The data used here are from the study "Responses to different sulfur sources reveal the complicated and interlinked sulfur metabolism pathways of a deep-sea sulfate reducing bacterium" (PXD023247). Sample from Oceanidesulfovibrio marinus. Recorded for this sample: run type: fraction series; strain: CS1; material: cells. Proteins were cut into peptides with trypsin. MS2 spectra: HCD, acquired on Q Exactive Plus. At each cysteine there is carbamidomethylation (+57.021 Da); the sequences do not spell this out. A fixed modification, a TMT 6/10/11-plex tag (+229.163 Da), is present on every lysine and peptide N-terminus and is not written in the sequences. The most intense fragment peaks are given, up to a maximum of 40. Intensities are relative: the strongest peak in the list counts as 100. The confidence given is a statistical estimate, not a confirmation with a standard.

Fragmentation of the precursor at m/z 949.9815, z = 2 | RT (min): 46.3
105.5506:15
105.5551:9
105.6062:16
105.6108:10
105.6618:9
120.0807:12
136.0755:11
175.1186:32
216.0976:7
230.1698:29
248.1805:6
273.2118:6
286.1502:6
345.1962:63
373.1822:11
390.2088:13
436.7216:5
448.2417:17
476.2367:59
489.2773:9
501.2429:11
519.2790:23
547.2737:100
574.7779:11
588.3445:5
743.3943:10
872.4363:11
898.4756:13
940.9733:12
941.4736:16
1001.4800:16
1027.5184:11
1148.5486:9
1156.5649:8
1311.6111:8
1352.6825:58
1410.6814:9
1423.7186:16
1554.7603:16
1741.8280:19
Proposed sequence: DMAPVEEFYVVSQR (firm, 99%)
Formula: C82[13C]4H132N19[15N]O26S | Calculated monoisotopic mass: 1897.9447 Da | Precursor error: +2.0 ppm | Intensity explained: 84% | Backbone bonds with an ion: 11 of 13 | Protein match: DUF4198 domain-containing protein (DQK91_18590, A0A6P1ZCS2) | Taxon: Oceanidesulfovibrio marinus | Neutral mass: 1897.948 Da | Specificity: one end was not made by the enzyme
Assignments: b3 = 547.2737 | b1 = 345.1962 | b2 = 476.2367 | y11 = 1352.6825 | y1 = 175.1186 | cleaved tag = 230.1698 | a3 = 519.2790 | a2 = 448.2417 | y13 = 1554.7603 | b7 = 1001.4800 | precursor-17^2 = 941.4736 | y12 = 1423.7186 | y3 = 390.2088 | y7 = 898.4756 | imm. F = 120.0807 | precursor-18^2 = 940.9733 | y3-17 = 373.1822 | y8 = 1027.5184 | imm. Y = 136.0755 | b6 = 872.4363 | b5 = 743.3943 | b8 = 1148.5486 | y4 = 489.2773 | b10 = 1410.6814 | y9 = 1156.5649 | b9 = 1311.6111 | internal SQ = 216.0976 | y2-17 = 286.1502 | y5 = 588.3445